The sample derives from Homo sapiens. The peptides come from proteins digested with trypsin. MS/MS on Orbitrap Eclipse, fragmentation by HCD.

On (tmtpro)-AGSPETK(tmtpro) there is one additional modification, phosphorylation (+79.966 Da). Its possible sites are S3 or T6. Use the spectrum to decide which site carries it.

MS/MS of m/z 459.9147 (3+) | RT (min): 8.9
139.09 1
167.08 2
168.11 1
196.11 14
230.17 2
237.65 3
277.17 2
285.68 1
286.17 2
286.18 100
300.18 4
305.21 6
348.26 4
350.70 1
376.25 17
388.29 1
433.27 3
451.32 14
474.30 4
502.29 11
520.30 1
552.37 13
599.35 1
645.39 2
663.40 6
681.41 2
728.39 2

Supporting ion data: y2+ at 552.37 and y3+ at 681.41. Fit: S3, not T6. The modification is located at S3, i.e. (tmtpro)-AGS(ph)PETK(tmtpro).

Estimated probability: 99%
Peak labels:
m/z 451.32: y1+
m/z 552.37: y2+
m/z 681.41: y3+
m/z 376.25: b1+
m/z 433.27: b2+
m/z 663.40: y3-H2O+
m/z 502.29: b3-H3PO4+
m/z 599.35: b4-H3PO4+
m/z 728.39: b5-H3PO4+
m/z 348.26: a1+
m/z 305.21: tag ion